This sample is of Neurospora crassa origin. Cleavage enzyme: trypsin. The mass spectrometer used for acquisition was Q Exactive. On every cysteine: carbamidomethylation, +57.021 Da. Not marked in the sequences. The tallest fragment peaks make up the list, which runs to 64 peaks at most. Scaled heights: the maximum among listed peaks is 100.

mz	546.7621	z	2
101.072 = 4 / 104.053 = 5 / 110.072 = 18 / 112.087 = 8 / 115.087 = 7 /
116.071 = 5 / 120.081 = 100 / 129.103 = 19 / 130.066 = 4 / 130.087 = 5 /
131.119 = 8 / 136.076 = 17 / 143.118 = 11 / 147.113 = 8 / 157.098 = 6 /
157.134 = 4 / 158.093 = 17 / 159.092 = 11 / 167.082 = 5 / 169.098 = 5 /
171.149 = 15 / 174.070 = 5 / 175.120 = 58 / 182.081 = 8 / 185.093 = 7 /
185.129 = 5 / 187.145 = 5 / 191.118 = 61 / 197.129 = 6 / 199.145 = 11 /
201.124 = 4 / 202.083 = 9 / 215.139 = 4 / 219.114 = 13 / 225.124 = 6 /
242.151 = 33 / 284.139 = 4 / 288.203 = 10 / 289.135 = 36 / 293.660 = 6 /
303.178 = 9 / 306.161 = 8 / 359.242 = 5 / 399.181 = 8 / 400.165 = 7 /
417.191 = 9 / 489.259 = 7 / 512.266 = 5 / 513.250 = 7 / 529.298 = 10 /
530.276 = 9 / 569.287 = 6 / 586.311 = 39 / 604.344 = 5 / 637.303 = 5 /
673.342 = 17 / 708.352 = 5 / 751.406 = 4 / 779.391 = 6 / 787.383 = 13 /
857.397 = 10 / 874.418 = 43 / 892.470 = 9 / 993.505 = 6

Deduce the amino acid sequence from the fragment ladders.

The precursor is at m/z 546.7621, its charge is 2+, and its neutral mass is 1091.510 Da.

y series, read from the C-terminus, starting from water plus a proton (19.018):
y1 175.120: +156.102 = R
y 303.178: +128.058 = tentatively Q, or A + G, order unknown
y 489.259: +186.081 = W
y 586.311: +97.052 = P
y 673.342: +87.031 = S
y 787.383: +114.041 = N
y 874.418: +87.035 = S
MH+ - last y ion: 218.10 = tentatively A + F, order unknown

Combined: [gap 218.10]SNSPW[gap 128.058]R. These steps give only the mass of each gap.

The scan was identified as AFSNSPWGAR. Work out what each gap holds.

218.10 Da is AF, whose residues add up to 218.106.
128.058 Da is GA, whose residues add up to 128.059.
Its calculated mass is 1091.515 Da, and the precursor gives 1091.510.

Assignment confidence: high
Interpreted peaks: y1 +R at 175.120; y3 +GA at 303.178; y4 +W at 489.259; y5 +P at 586.311; y5++ at 293.660; y6 +S at 673.342; y7 +N at 787.383; y8 +S at 874.418; b2 +AF at 219.114; y1-NH3 at 158.093; y5-NH3 at 569.287; y8-NH3 at 857.397; a2 at 191.118; int(SP-CO) at 157.098; int(SP-H2O) at 167.082; int(SP) at 185.093; int(SN) at 202.083; int(PW) at 284.139; R-NH3 immonium at 112.087; F immonium at 120.081; W immonium at 159.092